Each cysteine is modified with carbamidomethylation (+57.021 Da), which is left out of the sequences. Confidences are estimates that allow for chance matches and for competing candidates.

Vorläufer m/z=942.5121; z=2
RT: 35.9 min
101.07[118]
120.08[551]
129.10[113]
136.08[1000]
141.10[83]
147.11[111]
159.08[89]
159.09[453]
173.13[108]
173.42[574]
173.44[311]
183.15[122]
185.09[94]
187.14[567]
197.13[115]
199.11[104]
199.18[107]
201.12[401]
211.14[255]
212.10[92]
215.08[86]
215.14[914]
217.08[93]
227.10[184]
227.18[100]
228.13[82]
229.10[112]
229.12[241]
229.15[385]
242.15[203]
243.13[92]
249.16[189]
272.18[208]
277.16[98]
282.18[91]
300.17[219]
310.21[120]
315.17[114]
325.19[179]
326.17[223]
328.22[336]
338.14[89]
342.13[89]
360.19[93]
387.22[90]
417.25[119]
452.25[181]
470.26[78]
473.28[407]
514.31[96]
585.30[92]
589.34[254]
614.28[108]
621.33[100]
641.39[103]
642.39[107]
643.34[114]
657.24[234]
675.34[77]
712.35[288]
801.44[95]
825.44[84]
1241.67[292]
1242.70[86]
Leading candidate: TLLWEPTLEAEALAAQK [70%]
Ion assignments:
101.07,immonium Q
129.10,y(1)-H2O
147.11,y(1)
159.09,immonium W
187.14,a(2)
197.13,b(2)-H2O
215.14,b(2)
310.21,b(3)-H2O
328.22,b(3)
417.25,y(4)
514.31,b(4)
621.33,y(12)²⁺
643.34,b(5)
801.44,y(8)
1241.67,y(12)

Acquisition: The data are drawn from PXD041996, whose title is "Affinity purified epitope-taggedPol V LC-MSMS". Origin (species): Arabidopsis thaliana. Recorded for this sample: strain: T87 cell line; material: cultured cells; genotype: stably expressing 3xFLAG-10xHis-NRPE1 and GFP; extract: anti-FLAG affinity purified Pol V complex; medium: JPL3 medium. The enzyme used for digestion was trypsin. Instrument: Q Exactive; fragmentation: HCD.